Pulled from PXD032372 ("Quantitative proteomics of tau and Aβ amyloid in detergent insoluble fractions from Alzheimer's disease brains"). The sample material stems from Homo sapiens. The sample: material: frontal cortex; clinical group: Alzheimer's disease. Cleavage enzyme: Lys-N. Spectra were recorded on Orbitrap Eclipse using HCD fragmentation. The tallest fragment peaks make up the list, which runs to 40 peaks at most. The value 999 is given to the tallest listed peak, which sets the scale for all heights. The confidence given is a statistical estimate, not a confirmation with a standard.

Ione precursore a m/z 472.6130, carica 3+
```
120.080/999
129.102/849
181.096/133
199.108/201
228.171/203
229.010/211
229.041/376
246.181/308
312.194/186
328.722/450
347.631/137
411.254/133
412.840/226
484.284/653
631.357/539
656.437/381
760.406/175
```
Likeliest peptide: KQAGVFEPTIVKV
Confidence in the match: 0.90
Modifications: none
Explained intensity: 69%
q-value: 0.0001
Order not fixed by the main ion series: K1-V5, P8-V11, K12-V13
Marked peaks: b2-H2O 2+ (120.080); b5 (484.284); b6 (631.357); y6 2+ (328.722); y6 (656.437); y2 (246.181); y2-H2O (228.171); internal-PT (199.108); internal-PTI (312.194); b7 (760.406); internal-PT-H2O (181.096)